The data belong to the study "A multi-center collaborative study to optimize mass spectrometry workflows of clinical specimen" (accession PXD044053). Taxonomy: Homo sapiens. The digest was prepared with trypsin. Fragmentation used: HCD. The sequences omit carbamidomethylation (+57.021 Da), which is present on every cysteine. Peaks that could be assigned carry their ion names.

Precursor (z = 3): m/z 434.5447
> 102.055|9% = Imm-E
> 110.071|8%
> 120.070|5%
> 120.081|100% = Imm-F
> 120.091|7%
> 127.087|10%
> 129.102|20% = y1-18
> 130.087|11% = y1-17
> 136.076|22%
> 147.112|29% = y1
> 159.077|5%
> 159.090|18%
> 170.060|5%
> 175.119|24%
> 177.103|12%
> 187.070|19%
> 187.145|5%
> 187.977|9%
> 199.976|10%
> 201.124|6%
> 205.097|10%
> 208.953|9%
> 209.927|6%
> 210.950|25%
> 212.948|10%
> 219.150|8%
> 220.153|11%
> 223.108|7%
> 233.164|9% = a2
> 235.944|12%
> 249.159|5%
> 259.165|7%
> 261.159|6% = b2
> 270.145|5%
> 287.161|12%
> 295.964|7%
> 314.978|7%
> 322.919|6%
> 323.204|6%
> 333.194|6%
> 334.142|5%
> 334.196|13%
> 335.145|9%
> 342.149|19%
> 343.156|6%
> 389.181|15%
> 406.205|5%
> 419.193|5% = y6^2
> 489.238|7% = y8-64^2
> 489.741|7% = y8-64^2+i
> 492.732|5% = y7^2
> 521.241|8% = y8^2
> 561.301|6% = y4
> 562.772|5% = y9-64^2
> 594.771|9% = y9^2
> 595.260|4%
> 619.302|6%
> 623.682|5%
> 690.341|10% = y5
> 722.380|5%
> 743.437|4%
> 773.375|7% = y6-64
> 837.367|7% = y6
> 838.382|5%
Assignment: IFGFM(ox)EEERK (99%)
Monoisotopic mass: 1300.6122 Da
Source protein: Macrophage mannose receptor 1 (MRC1, P22897)
Position in protein: 959-968
Observed mass: 1300.612 Da
Stretches of unproven order: E7-R9